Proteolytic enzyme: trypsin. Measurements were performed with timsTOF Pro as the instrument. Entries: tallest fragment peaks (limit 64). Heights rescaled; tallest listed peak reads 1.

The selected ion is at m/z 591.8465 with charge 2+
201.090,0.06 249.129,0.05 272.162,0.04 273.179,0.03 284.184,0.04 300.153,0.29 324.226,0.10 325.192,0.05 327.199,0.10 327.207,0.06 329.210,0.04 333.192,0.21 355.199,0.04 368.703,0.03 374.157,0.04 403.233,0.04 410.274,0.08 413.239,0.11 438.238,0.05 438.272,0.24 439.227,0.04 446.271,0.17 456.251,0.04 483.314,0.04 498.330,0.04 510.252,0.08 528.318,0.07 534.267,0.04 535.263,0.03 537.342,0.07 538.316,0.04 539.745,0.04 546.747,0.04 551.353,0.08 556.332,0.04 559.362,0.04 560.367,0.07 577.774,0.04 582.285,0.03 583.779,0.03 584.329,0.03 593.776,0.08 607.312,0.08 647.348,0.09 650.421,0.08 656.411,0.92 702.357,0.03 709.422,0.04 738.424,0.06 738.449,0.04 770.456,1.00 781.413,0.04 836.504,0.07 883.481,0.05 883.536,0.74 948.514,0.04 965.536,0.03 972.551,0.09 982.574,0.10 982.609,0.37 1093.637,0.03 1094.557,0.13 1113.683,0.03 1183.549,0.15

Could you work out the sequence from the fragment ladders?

The precursor at m/z 591.8465 with charge 2+ has a neutral mass of 1181.678 Da.

y fragments, read from the C-terminus, starting with one water and one proton (19.018):
y2 333.192: +314.174 = possibly K + W (order not shown)
y3 446.271: +113.079 = L/I
y4 559.362: +113.091 = L/I
y5 656.411: +97.049 = P
y6 770.456: +114.045 = N
y7 883.536: +113.080 = L/I
y8 982.609: +99.073 = V
Delta (MH+ - last y): 200.08 = possibly A + E (order not shown)

For the b series, read from the N-terminus and start from a proton (1.007):
b2 201.090: +200.083 = possibly A + E (order not shown)
b3 300.153: +99.063 = V
b4 413.239: +113.086 = L/I

Together the steps give [gap 200.083]VLNPLL[gap 314.174], with each open stretch written as its mass. L = Leu or Ile.

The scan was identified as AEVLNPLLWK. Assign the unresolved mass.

AE accounts for the 200.083 gap (calc. 200.080).
WK accounts for the 314.174 gap (calc. 314.174).
Its calculated mass is 1181.681 Da, and the precursor gives 1181.678.

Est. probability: 99%
Peak labels: b2 201.090, a3 272.162, b3 300.153, int(PLL) 324.226, y2 333.192, b4 413.239, int(LNPL) 438.272, y3 446.271, b5-NH3 510.252, y9²⁺ 556.332, y4 559.362, b6-NH3 607.312, y5 656.411, y6 770.456, y7 883.536, y8 982.609, y9-H2O 1093.637